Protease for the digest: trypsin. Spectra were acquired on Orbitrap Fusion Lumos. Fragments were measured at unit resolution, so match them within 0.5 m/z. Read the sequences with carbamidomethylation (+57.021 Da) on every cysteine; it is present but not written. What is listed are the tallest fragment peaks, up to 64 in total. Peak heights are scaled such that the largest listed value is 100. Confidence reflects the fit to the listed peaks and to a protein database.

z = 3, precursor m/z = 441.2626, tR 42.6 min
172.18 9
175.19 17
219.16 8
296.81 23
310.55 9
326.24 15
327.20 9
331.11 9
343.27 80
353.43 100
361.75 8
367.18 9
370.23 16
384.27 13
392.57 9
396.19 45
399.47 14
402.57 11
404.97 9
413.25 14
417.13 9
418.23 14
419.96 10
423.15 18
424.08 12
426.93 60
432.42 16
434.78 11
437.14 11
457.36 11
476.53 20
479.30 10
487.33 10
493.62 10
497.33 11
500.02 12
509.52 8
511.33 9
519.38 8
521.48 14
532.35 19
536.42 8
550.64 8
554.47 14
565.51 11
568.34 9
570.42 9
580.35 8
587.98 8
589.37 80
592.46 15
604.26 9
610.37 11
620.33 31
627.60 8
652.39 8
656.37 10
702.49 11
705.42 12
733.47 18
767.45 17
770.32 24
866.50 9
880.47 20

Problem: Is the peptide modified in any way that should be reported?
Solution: No, none.

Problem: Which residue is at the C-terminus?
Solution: Arginine, R.

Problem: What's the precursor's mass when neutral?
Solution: Evaluating 3 × (m/z − 1.00728) gives 1320.766 Da.

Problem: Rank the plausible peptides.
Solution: TRKAYIFVPAR - very strong

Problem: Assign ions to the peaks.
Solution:
ion	m/z
y1	175.19
y3	343.27
y3^2+	172.18
y5	589.37
y6	702.49
b4	457.36
b5	620.33
b6	733.47
b6^2+	367.18
b7	880.47
y3-NH3	326.24
b10-H2O^2+	565.51

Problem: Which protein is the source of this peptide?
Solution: NADH dehydrogenase [ubiquinone] iron-sulfur protein 4, mitochondrial (NDUFS4, A0A6J0SSG8), residues 79 to 89.